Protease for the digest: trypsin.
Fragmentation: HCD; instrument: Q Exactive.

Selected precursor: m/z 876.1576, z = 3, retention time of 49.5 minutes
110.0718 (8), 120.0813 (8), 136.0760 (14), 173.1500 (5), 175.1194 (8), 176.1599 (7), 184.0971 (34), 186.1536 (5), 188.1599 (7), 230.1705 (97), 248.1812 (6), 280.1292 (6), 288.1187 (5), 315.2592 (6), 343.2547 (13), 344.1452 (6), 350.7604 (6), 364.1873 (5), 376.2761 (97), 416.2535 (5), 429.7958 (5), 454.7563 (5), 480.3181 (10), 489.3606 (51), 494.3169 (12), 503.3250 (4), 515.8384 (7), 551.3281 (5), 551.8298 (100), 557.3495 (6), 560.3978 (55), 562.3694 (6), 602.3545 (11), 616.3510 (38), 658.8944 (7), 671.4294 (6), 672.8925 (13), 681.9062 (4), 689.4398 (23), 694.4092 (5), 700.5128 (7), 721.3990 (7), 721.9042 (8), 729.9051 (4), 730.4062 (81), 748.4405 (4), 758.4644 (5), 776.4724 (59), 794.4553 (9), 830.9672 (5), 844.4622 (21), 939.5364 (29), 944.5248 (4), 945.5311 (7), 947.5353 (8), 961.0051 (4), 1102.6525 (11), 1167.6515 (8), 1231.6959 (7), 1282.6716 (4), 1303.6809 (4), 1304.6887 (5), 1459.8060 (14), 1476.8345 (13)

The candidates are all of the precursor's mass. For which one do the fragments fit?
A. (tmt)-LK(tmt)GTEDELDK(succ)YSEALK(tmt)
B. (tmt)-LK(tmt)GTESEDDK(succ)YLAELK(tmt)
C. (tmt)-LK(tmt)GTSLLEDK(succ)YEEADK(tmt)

Best fit: A
Looking at matched b and y ions, we get 21 for A, 9 for B and 5 for C.

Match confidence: 90%
Ion assignments: 136.0760 is imm(Y), 230.1705 is tag ion, 288.1187 is GTE internal, 315.2592 is a1, 343.2547 is b1, 344.1452 is DK(succ) internal, 350.7604 is b2^2, 376.2761 is y1, 429.7958 is b4^2, 489.3606 is y2, 494.3169 is b5^2, 551.8298 is b6^2, 560.3978 is y3, 616.3510 is b7^2, 671.4294 is y4-H2O, 672.8925 is b8^2, 689.4398 is y4, 700.5128 is b2, 721.3990 is b9-H2O^2, 721.9042 is b9-H2O^2 M+1, 730.4062 is b9^2, 758.4644 is y5-H2O, 776.4724 is y5, 844.4622 is b10^2, 939.5364 is y6, 961.0051 is b12-NH3^2, 1102.6525 is b6, 1167.6515 is y7, 1231.6959 is b7, 1282.6716 is y8, 1459.8060 is b9